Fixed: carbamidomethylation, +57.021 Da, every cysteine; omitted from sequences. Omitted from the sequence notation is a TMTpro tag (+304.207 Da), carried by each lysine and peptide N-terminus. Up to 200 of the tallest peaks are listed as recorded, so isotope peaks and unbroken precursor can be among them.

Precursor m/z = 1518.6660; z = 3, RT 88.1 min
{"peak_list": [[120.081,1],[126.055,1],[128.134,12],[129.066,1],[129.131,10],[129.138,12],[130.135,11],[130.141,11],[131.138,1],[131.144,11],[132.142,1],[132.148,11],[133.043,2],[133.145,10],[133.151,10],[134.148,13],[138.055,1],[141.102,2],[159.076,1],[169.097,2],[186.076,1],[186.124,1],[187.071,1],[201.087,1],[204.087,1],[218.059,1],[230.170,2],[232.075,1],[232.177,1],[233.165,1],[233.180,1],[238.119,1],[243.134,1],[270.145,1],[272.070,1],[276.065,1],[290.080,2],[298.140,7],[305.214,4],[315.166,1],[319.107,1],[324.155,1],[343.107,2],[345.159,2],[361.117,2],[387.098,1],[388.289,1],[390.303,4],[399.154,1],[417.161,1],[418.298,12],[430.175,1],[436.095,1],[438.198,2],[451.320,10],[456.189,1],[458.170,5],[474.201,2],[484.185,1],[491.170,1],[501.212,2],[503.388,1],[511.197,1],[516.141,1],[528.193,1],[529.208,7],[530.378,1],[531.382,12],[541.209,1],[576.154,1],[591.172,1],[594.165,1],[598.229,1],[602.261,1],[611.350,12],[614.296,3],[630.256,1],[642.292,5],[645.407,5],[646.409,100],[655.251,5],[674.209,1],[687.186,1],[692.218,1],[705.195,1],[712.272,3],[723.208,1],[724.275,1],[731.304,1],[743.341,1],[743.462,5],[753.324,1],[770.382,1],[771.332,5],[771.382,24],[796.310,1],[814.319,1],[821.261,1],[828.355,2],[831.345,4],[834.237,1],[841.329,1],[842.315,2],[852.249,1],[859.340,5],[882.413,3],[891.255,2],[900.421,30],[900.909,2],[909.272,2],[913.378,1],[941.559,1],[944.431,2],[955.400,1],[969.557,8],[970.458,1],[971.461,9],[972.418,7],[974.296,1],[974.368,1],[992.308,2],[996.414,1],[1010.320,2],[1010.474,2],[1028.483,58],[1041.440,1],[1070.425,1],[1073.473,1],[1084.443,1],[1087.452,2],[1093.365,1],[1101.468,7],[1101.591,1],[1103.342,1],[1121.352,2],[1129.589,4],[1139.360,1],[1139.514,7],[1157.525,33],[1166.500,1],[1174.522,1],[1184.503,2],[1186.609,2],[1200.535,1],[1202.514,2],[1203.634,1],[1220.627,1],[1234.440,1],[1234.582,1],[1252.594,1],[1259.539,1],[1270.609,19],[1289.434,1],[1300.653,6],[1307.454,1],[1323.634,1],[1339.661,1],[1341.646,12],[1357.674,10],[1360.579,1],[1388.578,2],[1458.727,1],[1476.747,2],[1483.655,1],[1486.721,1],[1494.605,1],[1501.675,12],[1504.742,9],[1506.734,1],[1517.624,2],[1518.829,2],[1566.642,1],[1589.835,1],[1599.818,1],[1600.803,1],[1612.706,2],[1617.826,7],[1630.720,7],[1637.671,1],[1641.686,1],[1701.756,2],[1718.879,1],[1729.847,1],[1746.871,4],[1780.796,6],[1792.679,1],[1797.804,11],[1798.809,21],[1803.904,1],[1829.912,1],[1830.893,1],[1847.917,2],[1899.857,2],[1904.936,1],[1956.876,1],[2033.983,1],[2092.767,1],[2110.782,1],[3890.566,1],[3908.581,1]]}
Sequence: LLDPPECGNGFIETGEECDCGTPAECALEGAECCK
Est. probability: 99%
Chemical formula: C174[13C]14H295N45[15N]4O69S6
Calculated mass: 4552.9757 Da
Matched intensity: 82%
Observed mass: 4552.976 Da
Order not shown by the fragments: P5-E6, E17-C20
Fragment matches: 451.32 y1 | 611.35 y2 | 771.38 y3 | 900.42 y4 | 971.46 y5 | 1028.48 y6 | 1157.53 y7 | 1270.61 y8 | 1341.65 y9 | 1501.68 y10 | 1630.72 y11 | 1701.76 y12 | 1798.81 y13 | 1899.86 y14 | 1956.88 y15 | 3908.58 y32 | 418.30 b1 | 531.38 b2 | 646.41 b3 | 743.46 b4 | 969.56 b6 | 1129.59 b7 | 1186.61 b8 | 1300.65 b9 | 1357.67 b10 | 1504.74 b11 | 1617.83 b12 | 1746.87 b13 | 1847.92 b14 | 1904.94 b15 | 2033.98 b16 | 882.41 y4-H2O | 1010.47 y6-H2O | 1139.51 y7-H2O | 1252.59 y8-H2O | 1323.63 y9-H2O | 1483.66 y10-H2O | 1612.71 y11-H2O | 1780.80 y13-H2O | 3890.57 y32-H2O | 1339.66 b10-H2O | 1486.72 b11-H2O | 1599.82 b12-H2O | 1600.80 b12-NH3 | 1729.85 b13-NH3 | 1829.91 b14-H2O | 1830.89 b14-NH3 | 390.30 a1 | 503.39 a2 | 941.56 a6 | 1101.59 a7 | 1476.75 a11 | 1589.84 a12 | 1718.88 a13 | 129.07 internal-GA | 141.10 internal-PA-CO | 159.08 internal-TG | 169.10 internal-PA | 187.07 internal-GE | 201.09 internal-AE | 218.06 internal-CG | 232.08 internal-CA | 243.13 internal-IE | 270.15 internal-TPA | 272.07 internal-EC-H2O | 276.07 internal-CD | 290.08 internal-EC | 298.14 internal-PAE | 319.11 internal-CGT | 324.16 internal-PPE | 343.11 internal-AEC-H2O | 345.16 internal-CAL | 361.12 internal-AEC | 417.16 internal-ETGE | 436.10 internal-CDC | 458.17 internal-PAEC | 474.20 internal-ECAL | 484.19 internal-PPEC | 529.21 internal-PAECA | 541.21 internal-PPECG | 642.29 internal-PAECAL | 655.25 internal-PPECGN | 120.08 Imm-F | 133.04 Imm-C(cam) | 305.21 whole tag | 128.13 reporter ion | 129.13 reporter ion | 129.14 reporter ion | 130.14 reporter ion | 130.14 reporter ion | 131.14 reporter ion | 131.14 reporter ion | 132.14 reporter ion | 132.15 reporter ion | 133.15 reporter ion | 133.15 reporter ion | 134.15 reporter ion

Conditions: Species sampled: Rattus norvegicus. Sample details: material: hippocampus; time: aged (70 weeks old at start); tmt mix: ethanol gavage and water gavage rats; fraction: 12. Protease: trypsin. Note that the instrument was Q Exactive HF.